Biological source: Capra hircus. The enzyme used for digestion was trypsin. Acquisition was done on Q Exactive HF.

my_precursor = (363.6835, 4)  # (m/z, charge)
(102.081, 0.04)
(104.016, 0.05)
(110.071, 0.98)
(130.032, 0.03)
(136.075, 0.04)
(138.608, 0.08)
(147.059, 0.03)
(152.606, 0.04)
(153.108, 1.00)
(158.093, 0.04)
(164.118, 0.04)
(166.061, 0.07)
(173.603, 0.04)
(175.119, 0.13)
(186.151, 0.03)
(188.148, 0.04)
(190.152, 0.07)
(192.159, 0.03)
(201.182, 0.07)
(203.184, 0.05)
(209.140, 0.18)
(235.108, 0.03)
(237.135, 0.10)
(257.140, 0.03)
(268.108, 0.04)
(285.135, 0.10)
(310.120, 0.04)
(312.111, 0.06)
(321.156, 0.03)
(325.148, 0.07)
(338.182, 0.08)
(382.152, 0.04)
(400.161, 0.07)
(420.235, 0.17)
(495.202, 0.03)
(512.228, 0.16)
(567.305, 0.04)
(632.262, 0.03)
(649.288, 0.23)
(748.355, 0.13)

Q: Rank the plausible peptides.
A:
- [iTRAQ8plex]-DFHVHC[Propionamide]YR (confidence 90%)

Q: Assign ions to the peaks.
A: 175.119: y1; 338.182: y2; 512.228: y3; 649.288: y4; 325.148: y4++; 748.355: y5; 420.235: b1; 567.305: b2; 158.093: y1-NH3; 321.156: y2-NH3; 495.202: y3-NH3; 632.262: y4-NH3; 209.140: internal HV-CO; 237.135: internal HV; 257.140: internal FH-CO; 285.135: internal FH; 312.111: internal HC[Propionamide]; 110.071: imm H; 136.075: imm Y